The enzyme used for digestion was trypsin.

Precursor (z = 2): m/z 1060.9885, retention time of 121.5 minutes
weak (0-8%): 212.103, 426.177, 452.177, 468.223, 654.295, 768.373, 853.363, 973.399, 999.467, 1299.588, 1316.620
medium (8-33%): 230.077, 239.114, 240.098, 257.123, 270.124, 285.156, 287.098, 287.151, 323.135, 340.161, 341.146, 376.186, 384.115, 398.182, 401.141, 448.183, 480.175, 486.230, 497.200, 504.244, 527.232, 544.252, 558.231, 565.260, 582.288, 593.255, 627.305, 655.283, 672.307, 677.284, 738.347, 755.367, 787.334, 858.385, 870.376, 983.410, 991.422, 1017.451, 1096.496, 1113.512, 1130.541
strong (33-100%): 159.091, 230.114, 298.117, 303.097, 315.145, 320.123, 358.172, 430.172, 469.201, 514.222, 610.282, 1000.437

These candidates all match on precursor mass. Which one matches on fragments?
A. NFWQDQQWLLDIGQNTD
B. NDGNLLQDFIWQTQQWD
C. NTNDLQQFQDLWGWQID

B.

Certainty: 99%
Peak assignments: 159.091 -> W immonium; 212.103 -> int. QT-H2O; 230.077 -> b2; 230.114 -> int. QT; 257.123 -> int. QQ; 285.156 -> int. GNL; 287.098 -> b3; 287.151 -> int. WQ-CO; 315.145 -> int. WQ; 320.123 -> y2; 340.161 -> int. QTQ-H2O; 358.172 -> int. QTQ; 376.186 -> int. DFI; 384.115 -> b4-NH3; 401.141 -> b4; 430.172 -> y3-H2O; 448.183 -> y3; 486.230 -> a5; 497.200 -> b5-NH3; 504.244 -> int. LQDF; 514.222 -> b5; 544.252 -> int. WQTQ; 558.231 -> y4-H2O; 610.282 -> b6-NH3; 627.305 -> b6; 677.284 -> y5; 738.347 -> b7-NH3; 755.367 -> b7; 787.334 -> y6-H2O; 853.363 -> b8-NH3; 973.399 -> y7-H2O; 991.422 -> y7; 1000.437 -> b9-NH3; 1017.451 -> b9; 1113.512 -> b10-NH3; 1130.541 -> b10; 1299.588 -> b11-NH3; 1316.620 -> b11